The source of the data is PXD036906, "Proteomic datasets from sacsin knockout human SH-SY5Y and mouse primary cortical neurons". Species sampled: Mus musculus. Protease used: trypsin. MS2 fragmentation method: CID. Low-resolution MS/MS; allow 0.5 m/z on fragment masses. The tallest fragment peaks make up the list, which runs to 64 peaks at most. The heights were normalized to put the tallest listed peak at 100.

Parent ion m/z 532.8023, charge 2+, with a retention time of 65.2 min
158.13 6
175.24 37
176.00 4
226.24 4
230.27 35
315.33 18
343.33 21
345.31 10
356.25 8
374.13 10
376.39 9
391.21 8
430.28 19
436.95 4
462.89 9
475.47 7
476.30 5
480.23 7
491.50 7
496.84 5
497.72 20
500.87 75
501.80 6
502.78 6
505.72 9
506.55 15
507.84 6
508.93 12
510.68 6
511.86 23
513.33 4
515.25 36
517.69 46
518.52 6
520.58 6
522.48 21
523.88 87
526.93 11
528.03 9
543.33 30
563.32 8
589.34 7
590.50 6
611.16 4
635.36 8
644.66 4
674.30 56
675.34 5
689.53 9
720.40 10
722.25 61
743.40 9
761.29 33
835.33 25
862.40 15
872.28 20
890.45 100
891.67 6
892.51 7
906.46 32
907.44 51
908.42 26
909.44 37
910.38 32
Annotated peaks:
m/z 175.24: y1
m/z 391.21: y3
m/z 635.36: y5
m/z 722.25: y6
m/z 343.33: b1
m/z 430.28: b2
m/z 543.33: b3
m/z 674.30: b4
m/z 761.29: b5
m/z 890.45: b6
m/z 158.13: y1-NH3
m/z 374.13: y3-NH3
m/z 743.40: b5-H2O
m/z 315.33: a1
m/z 515.25: a3
m/z 523.88: prec-H2O++
m/z 675.34: b4 13C
Peptide call: [TMT6plex]-LSIMSER (confident)
PTMs: a TMT 6/10/11-plex tag on the N-terminus
Formula: C42[13C]4H82N11[15N]O14S
Matched intensity: 44%
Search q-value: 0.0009
Species: Mus musculus
Neutral mass: 1063.590 Da
Order not shown by the fragments: none